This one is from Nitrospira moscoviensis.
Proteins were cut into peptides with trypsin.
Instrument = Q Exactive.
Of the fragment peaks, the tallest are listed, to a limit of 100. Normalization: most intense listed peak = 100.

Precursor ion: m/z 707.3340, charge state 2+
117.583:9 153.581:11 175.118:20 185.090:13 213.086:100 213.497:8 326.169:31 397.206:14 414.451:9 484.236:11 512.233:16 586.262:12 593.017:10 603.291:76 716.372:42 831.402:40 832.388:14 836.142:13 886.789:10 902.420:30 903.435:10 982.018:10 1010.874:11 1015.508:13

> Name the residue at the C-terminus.
Arginine (R).

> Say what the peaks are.
175.118: y1 +R, 603.291: y5, 716.372: y6 +I, 831.402: y7 +D, 1015.508: y9 +LA, 512.233: b5, 586.262: y5-NH3, 484.236: a5, 185.090: PD-CO internal, 213.086: PD internal, 326.169: PDL internal, 397.206: APDL internal

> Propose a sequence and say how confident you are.
DAPDLADIPAMER
Confidence in the match: confident, 99%

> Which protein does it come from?
Cobyrinate a,c-diamide synthase (cobB, A0A0K2GAQ6), residues 227 to 239.